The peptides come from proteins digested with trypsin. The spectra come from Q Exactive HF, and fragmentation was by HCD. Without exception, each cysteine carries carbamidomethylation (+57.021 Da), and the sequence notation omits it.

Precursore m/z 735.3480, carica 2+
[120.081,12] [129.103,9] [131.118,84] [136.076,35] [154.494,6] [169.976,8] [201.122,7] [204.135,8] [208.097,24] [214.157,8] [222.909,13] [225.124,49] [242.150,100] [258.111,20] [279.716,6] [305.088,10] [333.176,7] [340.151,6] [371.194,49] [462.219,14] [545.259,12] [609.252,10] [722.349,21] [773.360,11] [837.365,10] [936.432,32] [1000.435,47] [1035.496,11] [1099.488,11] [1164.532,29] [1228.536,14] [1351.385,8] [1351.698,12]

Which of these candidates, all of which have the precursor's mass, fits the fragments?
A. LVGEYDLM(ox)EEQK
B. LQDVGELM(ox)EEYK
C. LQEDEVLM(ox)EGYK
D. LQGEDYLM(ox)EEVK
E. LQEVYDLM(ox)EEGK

E.

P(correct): 0.99
Fragment ions: 242.150 [b2] | 225.124 [b2-NH3] | 371.194 [b3] | 1000.435 [y8] | 136.076 [imm(Y)] | 936.432 [y8-CH4SO] | 722.349 [y6] | 1228.536 [y10] | 462.219 [y4] | 545.259 [y5-CH4SO] | 1099.488 [y9] | 1035.496 [y9-CH4SO] | 609.252 [y5] | 837.365 [y7] | 129.103 [y1-H2O] | 204.135 [y2] | 214.157 [a2] | 333.176 [y3]